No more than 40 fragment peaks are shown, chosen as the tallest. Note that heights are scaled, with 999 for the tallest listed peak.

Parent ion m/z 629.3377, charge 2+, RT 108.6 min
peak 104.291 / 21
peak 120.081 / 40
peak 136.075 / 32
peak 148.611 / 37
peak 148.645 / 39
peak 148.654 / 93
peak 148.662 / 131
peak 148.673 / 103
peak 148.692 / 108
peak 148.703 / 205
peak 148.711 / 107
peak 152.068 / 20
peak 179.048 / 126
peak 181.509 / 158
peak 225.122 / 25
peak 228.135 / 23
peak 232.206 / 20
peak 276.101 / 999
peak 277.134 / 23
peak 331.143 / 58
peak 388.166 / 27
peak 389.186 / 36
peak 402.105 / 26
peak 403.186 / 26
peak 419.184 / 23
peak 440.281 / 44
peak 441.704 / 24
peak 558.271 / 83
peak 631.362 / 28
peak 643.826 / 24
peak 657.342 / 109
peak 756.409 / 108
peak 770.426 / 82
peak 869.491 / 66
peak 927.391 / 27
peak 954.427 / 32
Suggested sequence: VAC[+57.0215]VQVVIIPC[+57.0215] (prob. 99%)
Theoretical neutral mass: 1256.6621 Da; Precursor mass error: -1.0 ppm; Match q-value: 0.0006; Protein: Bifunctional glutamate/proline--tRNA ligase (EPRS1, P07814); Location: 1299-1309; Organism: Homo sapiens; Neutral mass: 1256.661 Da; Specificity: one end was not made by the enzyme; Order not fixed by the main ion series: V1-C3, V4-Q5
Peak identities: y1 (179.05); internal-VQ (228.14); y2 (276.10); b3 (331.14); internal-C[+57.0215]VQ (388.17); y3 (389.19); b5 (558.27); b6 (657.34); b7 (756.41); b8 (869.49)

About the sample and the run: Sample species: Homo sapiens. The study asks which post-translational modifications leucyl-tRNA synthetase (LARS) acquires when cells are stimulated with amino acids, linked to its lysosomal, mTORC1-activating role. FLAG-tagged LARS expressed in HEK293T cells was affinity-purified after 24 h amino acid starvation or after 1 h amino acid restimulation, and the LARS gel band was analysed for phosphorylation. Experimental condition: strain: HEK293T; material: cells; genotype: overexpression of FLAG-tagged LARS; extract: anti-FLAG affinity purification, in-gel digest of LARS band. Digestion enzyme: trypsin. Data were collected on Orbitrap Eclipse.